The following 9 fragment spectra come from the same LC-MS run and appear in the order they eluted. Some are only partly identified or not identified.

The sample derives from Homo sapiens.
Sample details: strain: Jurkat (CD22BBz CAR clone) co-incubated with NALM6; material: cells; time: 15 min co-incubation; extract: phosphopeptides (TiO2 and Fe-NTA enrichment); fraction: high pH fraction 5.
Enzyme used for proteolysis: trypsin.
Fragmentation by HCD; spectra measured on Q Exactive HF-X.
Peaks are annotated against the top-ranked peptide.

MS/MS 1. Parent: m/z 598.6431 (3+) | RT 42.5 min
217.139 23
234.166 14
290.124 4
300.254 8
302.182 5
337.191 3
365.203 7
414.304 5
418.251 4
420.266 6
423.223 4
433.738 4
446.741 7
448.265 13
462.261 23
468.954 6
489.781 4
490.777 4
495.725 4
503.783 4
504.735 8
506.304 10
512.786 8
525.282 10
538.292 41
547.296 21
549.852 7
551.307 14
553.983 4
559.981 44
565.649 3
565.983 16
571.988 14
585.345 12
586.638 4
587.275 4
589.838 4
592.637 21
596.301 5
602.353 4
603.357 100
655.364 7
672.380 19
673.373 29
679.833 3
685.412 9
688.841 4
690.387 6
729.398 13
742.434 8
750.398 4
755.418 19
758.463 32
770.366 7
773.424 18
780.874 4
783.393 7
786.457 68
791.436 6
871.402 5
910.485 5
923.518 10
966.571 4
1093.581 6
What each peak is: 506.304 y4; 603.357 y5; 302.182 y5^2; 871.402 y7; 504.735 y8^2; 688.841 y12^2; 780.874 y14^2; 234.166 b2; 418.251 b4; 673.373 b7; 337.191 b7^2; 786.457 b8; 923.518 b9; 462.261 b9^2; 512.786 b10^2; 585.345 y5-H2O; 672.380 y6-H3PO4; 773.424 y7-H3PO4; 910.485 y8-H3PO4; 495.725 y8-H2O^2; 679.833 y12-H2O^2; 217.139 b2-NH3; 655.364 b7-H2O; 503.783 b10-H2O^2; 1093.581 b11-H3PO4; 547.296 b11-H3PO4^2; 587.275 b11-H2O^2; 758.463 a8; 565.983 prec-H3PO4^3; 592.637 prec-H2O^3; 423.223 int PPLD
Candidate peptides:
1. AR[Label:13C(6)]PSPGTLHTS[Phospho]PPLDR[Label:13C(6)]	highly likely
2. AR[Label:13C(6)]PSPGTLHT[Phospho]SPPLDR[Label:13C(6)]	less likely
The site of the modification is ambiguous.
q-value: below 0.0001

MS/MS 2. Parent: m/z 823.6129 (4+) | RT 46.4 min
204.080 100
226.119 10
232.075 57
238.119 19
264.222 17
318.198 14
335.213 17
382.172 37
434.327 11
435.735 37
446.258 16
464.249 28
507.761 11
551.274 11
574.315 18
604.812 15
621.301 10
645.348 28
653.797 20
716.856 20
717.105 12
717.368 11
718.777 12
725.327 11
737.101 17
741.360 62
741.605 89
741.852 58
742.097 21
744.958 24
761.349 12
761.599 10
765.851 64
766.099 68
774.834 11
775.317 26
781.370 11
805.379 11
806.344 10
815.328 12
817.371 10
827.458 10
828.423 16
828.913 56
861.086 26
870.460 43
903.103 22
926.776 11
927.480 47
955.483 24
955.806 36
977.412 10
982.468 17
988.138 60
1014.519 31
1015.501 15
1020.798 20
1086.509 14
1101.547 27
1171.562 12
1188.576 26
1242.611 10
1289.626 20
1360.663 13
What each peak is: 318.198 y2; 446.258 y3; 574.315 y4; 645.348 y5; 870.460 y7; 435.735 y7^2; 927.480 y8; 464.249 y8^2; 1014.519 y9; 507.761 y9^2; 1101.547 y10; 551.274 y10^2; 1188.576 y11; 1289.626 y12; 1360.663 y13; 828.913 y17^2; 1086.509 y21^2; 1171.562 y23^2; 781.370 y23^3; 1242.611 y25^2; 861.086 y26^3; 1020.798 y31^3; 765.851 y31^4; 232.075 b2; 621.301 b14-H3PO4^2; 204.080 a2; 226.119 int PQ; 766.099 y31^4 iso1
Candidate peptides:
1. C[Carbamidomethyl]APSAGS[Phospho]PAAAVGR[Label:13C(6)]ES[Phospho]PGAAATSSSGPQAQQHR[Label:13C(6)]	more likely than not
2. C[Carbamidomethyl]APS[Phospho]AGSPAAAVGR[Label:13C(6)]ES[Phospho]PGAAATSSSGPQAQQHR[Label:13C(6)]	less likely
3. C[Carbamidomethyl]APS[Phospho]AGS[Phospho]PAAAVGR[Label:13C(6)]ESPGAAATSSSGPQAQQHR[Label:13C(6)]	less likely
The site of the modification is ambiguous.
Organism: Homo sapiens

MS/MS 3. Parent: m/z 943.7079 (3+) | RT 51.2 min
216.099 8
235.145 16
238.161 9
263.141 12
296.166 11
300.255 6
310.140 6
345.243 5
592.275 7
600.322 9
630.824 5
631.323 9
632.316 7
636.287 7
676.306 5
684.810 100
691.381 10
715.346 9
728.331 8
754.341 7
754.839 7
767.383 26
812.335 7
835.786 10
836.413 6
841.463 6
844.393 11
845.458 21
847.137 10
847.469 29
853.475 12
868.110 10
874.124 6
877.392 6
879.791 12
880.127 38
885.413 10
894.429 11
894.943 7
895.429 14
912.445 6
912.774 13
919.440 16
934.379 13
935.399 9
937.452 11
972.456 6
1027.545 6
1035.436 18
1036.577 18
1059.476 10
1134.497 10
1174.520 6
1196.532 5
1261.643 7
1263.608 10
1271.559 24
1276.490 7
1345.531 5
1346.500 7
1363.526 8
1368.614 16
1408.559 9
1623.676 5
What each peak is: 238.161 y2; 600.322 y5; 715.346 y6; 844.393 y7; 972.456 y8; 1059.476 y9; 1174.520 y10; 1271.559 y11; 636.287 y11^2; 1368.614 y12; 684.810 y12^2; 728.331 y13^2; 676.306 y12-NH3^2; 1623.676 y15-H2O; 1276.490 b14-H3PO4; 1363.526 b15-H3PO4; 310.140 int PPD
Candidate peptides:
1. GTSDS[Phospho]SSGNVSEGESPPDSQEDSFQGR[Label:13C(6)]	less likely
2. GTS[Phospho]DSSSGNVSEGESPPDSQEDSFQGR[Label:13C(6)]	less likely
3. GTSDSS[Phospho]SGNVSEGESPPDSQEDSFQGR[Label:13C(6)]	less likely
4. GTSDSSSGNVS[Phospho]EGESPPDSQEDSFQGR[Label:13C(6)]	less likely
The site of the modification is ambiguous.

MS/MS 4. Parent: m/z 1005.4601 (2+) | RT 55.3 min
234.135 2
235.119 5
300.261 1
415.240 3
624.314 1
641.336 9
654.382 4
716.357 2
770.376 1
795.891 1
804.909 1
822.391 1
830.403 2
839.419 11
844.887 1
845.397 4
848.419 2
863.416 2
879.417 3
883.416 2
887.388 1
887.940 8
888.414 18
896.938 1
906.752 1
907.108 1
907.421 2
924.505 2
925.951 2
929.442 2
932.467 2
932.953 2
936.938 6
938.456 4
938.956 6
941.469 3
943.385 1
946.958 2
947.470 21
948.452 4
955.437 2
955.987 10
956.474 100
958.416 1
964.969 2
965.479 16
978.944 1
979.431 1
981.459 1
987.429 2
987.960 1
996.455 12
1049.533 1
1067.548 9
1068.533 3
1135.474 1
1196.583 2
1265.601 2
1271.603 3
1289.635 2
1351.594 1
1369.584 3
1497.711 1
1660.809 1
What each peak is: 415.240 y3; 641.336 y5; 770.376 y6; 1067.548 y9; 1196.583 y10; 844.887 y13^2; 888.414 y14^2; 936.938 y15^2; 235.119 b2; 943.385 b7; 1369.584 b11; 624.314 y5-NH3; 1049.533 y9-H2O; 1265.601 y11-H3PO4; 795.891 y13-H3PO4^2; 839.419 y14-H3PO4^2; 879.417 y14-H2O^2; 887.940 y15-H3PO4^2; 716.357 b6-H3PO4; 845.397 b7-H3PO4; 1271.603 b11-H3PO4; 1351.594 b11-H2O; 1497.711 b13-H3PO4; 956.474 prec-H3PO4^2; 996.455 prec-H2O^2
Candidate peptides:
1. HPSYR[Label:13C(6)]S[Phospho]EPSLEPESFR[Label:13C(6)]	more likely than not
2. HPS[Phospho]YR[Label:13C(6)]SEPSLEPESFR[Label:13C(6)]	less likely
The site of the modification is ambiguous.
Organism: Homo sapiens

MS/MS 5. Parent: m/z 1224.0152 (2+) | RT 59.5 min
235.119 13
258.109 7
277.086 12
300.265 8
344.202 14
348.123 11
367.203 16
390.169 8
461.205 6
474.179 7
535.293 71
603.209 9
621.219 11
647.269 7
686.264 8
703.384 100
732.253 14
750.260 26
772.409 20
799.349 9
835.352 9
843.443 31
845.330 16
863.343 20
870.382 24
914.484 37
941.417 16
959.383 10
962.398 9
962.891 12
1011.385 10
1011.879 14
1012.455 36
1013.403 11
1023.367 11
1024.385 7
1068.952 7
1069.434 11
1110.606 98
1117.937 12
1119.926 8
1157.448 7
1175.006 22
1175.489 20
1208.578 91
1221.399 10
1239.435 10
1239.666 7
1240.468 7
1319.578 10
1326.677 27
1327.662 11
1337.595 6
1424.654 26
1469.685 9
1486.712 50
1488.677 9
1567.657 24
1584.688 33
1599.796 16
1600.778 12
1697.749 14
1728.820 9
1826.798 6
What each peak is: 367.203 y3; 535.293 y5; 703.384 y7; 870.382 y8; 941.417 y9; 1012.455 y10; 1208.578 y12; 1424.654 y14; 1584.688 y15; 1697.749 y16; 1826.798 y17; 474.179 b5; 621.219 b6; 750.260 b7; 863.343 b8; 1023.367 b9; 1239.435 b11; 772.409 y8-H3PO4; 843.443 y9-H3PO4; 914.484 y10-H3PO4; 1110.606 y12-H3PO4; 1326.677 y14-H3PO4; 1486.712 y15-H3PO4; 1567.657 y15-NH3; 1599.796 y16-H3PO4; 1728.820 y17-H3PO4; 603.209 b6-H2O; 686.264 b7-CH4SO; 732.253 b7-H2O; 799.349 b8-CH4SO; 845.330 b8-H2O; 959.383 b9-CH4SO; 835.352 a8; 258.109 int GEA; 277.086 int M[Oxidation]E; 348.123 int EAM[Oxidation]; 390.169 int M[Oxidation]EI; 461.205 int AM[Oxidation]EI
Candidate peptides:
1. SEGEAM[Oxidation]EIC[Carbamidomethyl]SEPVAAS[Phospho]PAPAGER[Label:13C(6)]	almost certain
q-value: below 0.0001
Organism: Homo sapiens

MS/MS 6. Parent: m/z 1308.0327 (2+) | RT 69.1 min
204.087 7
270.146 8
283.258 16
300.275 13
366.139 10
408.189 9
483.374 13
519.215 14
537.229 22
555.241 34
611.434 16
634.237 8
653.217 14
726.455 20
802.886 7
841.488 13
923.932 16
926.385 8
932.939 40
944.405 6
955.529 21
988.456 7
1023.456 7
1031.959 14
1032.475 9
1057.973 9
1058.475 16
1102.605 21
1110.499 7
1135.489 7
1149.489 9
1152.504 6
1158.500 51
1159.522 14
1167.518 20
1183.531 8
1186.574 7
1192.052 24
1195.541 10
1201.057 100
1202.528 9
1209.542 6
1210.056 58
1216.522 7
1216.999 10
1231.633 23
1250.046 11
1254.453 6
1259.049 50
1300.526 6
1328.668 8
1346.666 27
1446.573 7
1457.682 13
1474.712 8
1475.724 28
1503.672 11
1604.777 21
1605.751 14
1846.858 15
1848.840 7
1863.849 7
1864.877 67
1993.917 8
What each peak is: 283.258 y2; 483.374 y4; 611.434 y5; 726.455 y6; 841.488 y7; 955.529 y8; 1102.605 y9; 1231.633 y10; 1346.666 y11; 1475.724 y12; 1604.777 y13; 802.886 y13^2; 1864.877 y15; 932.939 y15^2; 1993.917 y16; 1328.668 y11-H2O; 1457.682 y12-H2O; 1846.858 y15-H2O; 923.932 y15-H2O^2; 988.456 y16-H2O^2; 1031.959 y17-H3PO4^2; 270.146 b3-H3PO4; 653.217 b6-H3PO4; 1259.049 prec-H3PO4^2; 634.237 int PYEED
Candidate peptides:
1. LSS[Phospho]SS[Phospho]EPYEEDEFNDDQSIK[Label:2H(4)]K[Label:2H(4)]	less likely
2. LSSS[Phospho]S[Phospho]EPYEEDEFNDDQSIK[Label:2H(4)]K[Label:2H(4)]	less likely
3. LS[Phospho]SSS[Phospho]EPYEEDEFNDDQSIK[Label:2H(4)]K[Label:2H(4)]	less likely
4. LSS[Phospho]S[Phospho]SEPYEEDEFNDDQSIK[Label:2H(4)]K[Label:2H(4)]	less likely
The site of the modification is ambiguous.
Organism: Homo sapiens

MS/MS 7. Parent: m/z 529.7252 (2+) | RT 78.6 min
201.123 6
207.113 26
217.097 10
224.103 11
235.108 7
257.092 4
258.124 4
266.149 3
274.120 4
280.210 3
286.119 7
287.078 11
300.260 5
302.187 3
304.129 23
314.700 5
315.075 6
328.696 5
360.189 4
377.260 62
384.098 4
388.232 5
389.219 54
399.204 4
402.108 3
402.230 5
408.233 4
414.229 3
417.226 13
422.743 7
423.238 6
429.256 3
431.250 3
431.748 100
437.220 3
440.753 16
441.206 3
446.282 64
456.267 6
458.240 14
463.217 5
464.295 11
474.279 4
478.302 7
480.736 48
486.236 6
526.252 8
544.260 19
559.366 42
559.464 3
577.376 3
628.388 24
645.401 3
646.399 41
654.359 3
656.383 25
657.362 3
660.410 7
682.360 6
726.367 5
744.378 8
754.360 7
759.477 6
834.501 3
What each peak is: 280.210 y2; 377.260 y3; 544.260 y4; 744.378 y6; 315.075 b2; 402.108 b3; 446.282 y4-H3PO4; 526.252 y4-H2O; 559.366 y5-H3PO4; 646.399 y6-H3PO4; 726.367 y6-H2O; 437.220 y7-H2O^2; 217.097 b2-H3PO4; 304.129 b3-H3PO4; 384.098 b3-H2O; 287.078 a2; 480.736 prec-H3PO4^2; 201.123 int SI; 207.113 int FS-CO; 235.108 int FS
Candidate peptides:
1. S[Phospho]FSIS[Phospho]PVR[Label:13C(6)]	almost certain
Organism: Homo sapiens

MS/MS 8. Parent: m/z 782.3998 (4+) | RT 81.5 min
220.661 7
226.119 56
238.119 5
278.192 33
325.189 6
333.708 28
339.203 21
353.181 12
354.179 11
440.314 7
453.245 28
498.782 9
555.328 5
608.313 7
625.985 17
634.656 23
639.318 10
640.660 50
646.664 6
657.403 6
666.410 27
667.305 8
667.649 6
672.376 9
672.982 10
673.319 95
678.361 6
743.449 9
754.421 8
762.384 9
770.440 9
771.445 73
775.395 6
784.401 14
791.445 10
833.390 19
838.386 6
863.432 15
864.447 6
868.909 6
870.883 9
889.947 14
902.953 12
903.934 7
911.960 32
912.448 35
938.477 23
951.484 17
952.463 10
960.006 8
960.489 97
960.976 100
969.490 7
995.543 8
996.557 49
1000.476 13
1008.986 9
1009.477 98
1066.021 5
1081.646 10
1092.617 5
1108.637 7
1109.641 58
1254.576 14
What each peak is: 278.192 y2; 440.314 y3; 220.661 y3^2; 666.410 y5; 333.708 y5^2; 833.390 y14^2; 868.909 y15^2; 1009.477 y18^2; 673.319 y18^3; 1066.021 y19^2; 672.376 b6; 771.445 b7; 996.557 b9; 498.782 b9^2; 1109.641 b10; 555.328 b10^2; 784.401 y14-H3PO4^2; 863.432 y16-H3PO4^2; 911.960 y17-H3PO4^2; 960.489 y18-H3PO4^2; 1000.476 y18-H2O^2; 754.421 b7-NH3; 1092.617 b10-NH3; 743.449 a7; 1081.646 a10; 226.119 int PQ; 325.189 int VPQ; 339.203 int PQL; 353.181 int PPSA; 354.179 int PQGA; 453.245 int PQGAV
Candidate peptides:
1. K[Label:2H(4)]WPQGAVPQLPPSAPATS[Phospho]EMTTTPER[Label:13C(6)]PR[Label:13C(6)]	less likely
2. K[Label:2H(4)]WPQGAVPQLPPSAPATSEMTTT[Phospho]PER[Label:13C(6)]PR[Label:13C(6)]	less likely
3. K[Label:2H(4)]WPQGAVPQLPPSAPAT[Phospho]SEMTTTPER[Label:13C(6)]PR[Label:13C(6)]	less likely
4. K[Label:2H(4)]WPQGAVPQLPPSAPATSEMT[Phospho]TTPER[Label:13C(6)]PR[Label:13C(6)]	less likely
The site of the modification is ambiguous.

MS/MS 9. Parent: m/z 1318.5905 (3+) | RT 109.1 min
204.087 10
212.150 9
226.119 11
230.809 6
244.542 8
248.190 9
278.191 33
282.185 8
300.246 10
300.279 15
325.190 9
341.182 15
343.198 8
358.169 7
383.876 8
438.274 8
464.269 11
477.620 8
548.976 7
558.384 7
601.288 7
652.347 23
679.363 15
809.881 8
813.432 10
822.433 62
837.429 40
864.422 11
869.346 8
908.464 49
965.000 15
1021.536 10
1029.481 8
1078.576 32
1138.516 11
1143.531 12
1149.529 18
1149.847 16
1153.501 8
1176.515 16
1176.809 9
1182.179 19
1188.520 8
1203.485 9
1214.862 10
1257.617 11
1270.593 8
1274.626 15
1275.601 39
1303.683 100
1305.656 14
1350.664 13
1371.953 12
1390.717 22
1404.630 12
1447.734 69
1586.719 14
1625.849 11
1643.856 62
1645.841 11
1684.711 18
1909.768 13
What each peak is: 278.191 y2; 464.269 y3; 679.363 y5; 837.429 y7; 908.464 y8; 1078.576 y10; 1303.683 y12; 652.347 y12^2; 1390.717 y13; 1447.734 y14; 1643.856 y16; 822.433 y16^2; 965.000 y19^2; 343.198 b4; 1684.711 b15; 1625.849 y16-H2O; 813.432 y16-H2O^2; 325.190 b4-H2O; 438.274 b5-H2O; 1586.719 b15-H3PO4; 226.119 int PQ; 341.182 int PVGS
Candidate peptides:
1. ALASIYS[Phospho]PDHSSNNFSSS[Phospho]PSTPVGSPQGLAGTSQWPR[Label:13C(6)]	about even
2. ALASIYS[Phospho]PDHSSNNFSS[Phospho]SPSTPVGSPQGLAGTSQWPR[Label:13C(6)]	less likely
3. ALASIYS[Phospho]PDHSSNNFS[Phospho]SSPSTPVGSPQGLAGTSQWPR[Label:13C(6)]	less likely
The site of the modification is ambiguous.